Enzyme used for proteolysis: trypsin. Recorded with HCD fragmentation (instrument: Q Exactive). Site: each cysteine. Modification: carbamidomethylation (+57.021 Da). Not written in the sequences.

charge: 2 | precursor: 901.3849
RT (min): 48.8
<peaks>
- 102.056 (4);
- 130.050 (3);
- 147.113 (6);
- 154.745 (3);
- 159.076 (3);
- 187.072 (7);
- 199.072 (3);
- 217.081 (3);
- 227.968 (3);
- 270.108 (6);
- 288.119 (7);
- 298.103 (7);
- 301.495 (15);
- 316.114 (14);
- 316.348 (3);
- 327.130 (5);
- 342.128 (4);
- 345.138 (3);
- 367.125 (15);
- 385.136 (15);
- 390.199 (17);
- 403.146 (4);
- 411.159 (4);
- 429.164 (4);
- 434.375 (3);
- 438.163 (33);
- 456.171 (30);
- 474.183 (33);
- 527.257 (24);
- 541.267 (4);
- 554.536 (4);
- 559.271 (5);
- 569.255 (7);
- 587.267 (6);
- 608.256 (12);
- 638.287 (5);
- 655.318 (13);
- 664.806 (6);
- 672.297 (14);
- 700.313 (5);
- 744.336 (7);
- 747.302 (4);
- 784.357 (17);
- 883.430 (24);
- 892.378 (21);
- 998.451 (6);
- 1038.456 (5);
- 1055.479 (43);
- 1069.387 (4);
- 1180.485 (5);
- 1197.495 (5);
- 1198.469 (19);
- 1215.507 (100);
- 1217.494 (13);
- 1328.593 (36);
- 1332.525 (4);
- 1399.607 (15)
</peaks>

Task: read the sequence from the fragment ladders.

The precursor is at m/z 901.3849, its charge is 2+, and its neutral mass is 1800.755 Da.

y series (read from the C-terminus; start 19.018, water plus a proton):
y1 147.113: +128.095 = K
y3 390.199: +243.086 = a gap (could be D + Q, or E + N, or G + W, in either order)
y4 527.257: +137.058 = H
y5 655.318: +128.061 = Q
y6 784.357: +129.039 = E
y7 883.430: +99.073 = V
y8 998.451: +115.021 = D
y9 1055.479: +57.028 = G
y10 1215.507: +160.028 = C(+57.02)
y11 1328.593: +113.086 = L/I
Beyond the last y ion, up to the whole peptide (MH+): 473.17 = residues not identified by this step

b ladder from the N-terminus, baseline proton = 1.007:
b? 187.072: +186.065 = a gap (could be W, or A + D, or E + G, in either order)
b? 316.114: +129.042 = E
b? 403.146: +87.032 = S
b? 474.183: +71.037 = A
b? 587.267: +113.084 = L/I
b? 747.302: +160.035 = C(+57.02)

That gives <gap 186.065>ESALCGDVEQH<gap 243.086>K; these steps do not settle the rest. L = Leu or Ile.

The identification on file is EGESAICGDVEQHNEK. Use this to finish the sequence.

Gap 186.065 -> EG (186.064)
Gap 243.086 -> NE (243.086)
Its calculated mass is 1800.758 Da, and the precursor gives 1800.755.

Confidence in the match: 0.99
Fragment matches:
y1	147.113
y3	390.199
y4	527.257
y5	655.318
y6	784.357
y7	883.430
y8	998.451
y9	1055.479
y10	1215.507
y10²⁺	608.256
y11	1328.593
y11²⁺	664.806
y12²⁺	700.313
b2	187.072
b3	316.114
b4	403.146
b5	474.183
b6	587.267
b7	747.302
y5-NH3	638.287
y9-NH3	1038.456
y10-H2O	1197.495
y10-NH3	1198.469
b3-H2O	298.103
b4-H2O	385.136
b5-H2O	456.171
b6-H2O	569.255
a1	102.056
a2	159.076
a3	288.119
a6	559.271
parent-H2O²⁺	892.378
int(ES-H2O)	199.072
int(ES)	217.081
int(GESA)	345.138